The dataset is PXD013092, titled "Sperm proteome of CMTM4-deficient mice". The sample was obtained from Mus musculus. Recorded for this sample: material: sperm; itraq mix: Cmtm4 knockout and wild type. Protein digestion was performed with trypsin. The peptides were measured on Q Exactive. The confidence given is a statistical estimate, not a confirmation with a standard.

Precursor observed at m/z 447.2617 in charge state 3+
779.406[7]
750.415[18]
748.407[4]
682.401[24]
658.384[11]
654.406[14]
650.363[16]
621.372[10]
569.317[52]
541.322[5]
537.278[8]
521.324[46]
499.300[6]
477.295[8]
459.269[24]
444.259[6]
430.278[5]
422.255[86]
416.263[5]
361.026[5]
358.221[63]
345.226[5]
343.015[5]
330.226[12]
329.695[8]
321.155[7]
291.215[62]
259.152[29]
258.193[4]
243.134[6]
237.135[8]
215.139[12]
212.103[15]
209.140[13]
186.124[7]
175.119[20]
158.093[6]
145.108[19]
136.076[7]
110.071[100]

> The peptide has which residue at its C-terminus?
It is lysine (K).

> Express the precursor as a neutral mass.
That works out to 1338.763 Da: (m/z − 1.00728) × 3.

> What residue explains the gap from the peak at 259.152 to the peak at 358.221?
The distance between the peaks is 99.069, which fits the residue mass of valine (V), 99.068.

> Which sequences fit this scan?
(itraq4)-NVPNLHVMK(itraq4) [very strong]

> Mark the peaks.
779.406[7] ?
750.415[18] ?
748.407[4] ?
682.401[24] b5
658.384[11] y4
654.406[14] a5
650.363[16] ?
621.372[10] ?
569.317[52] b4
541.322[5] y8++
537.278[8] ?
521.324[46] y3
499.300[6] ?
477.295[8] ?
459.269[24] ?
444.259[6] ?
430.278[5] ?
422.255[86] y2
416.263[5] ?
361.026[5] ?
358.221[63] b2
345.226[5] ?
343.015[5] ?
330.226[12] a2
329.695[8] y4++
321.155[7] ?
291.215[62] y1
259.152[29] b1
258.193[4] ?
243.134[6] ?
237.135[8] internal HV
215.139[12] ?
212.103[15] internal PN
209.140[13] internal HV-CO
186.124[7] ?
175.119[20] ?
158.093[6] ?
145.108[19] whole tag
136.076[7] ?
110.071[100] immonium H

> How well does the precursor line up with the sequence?
The theoretical value, m/z 447.2635, yields a relative error of -3.9 ppm.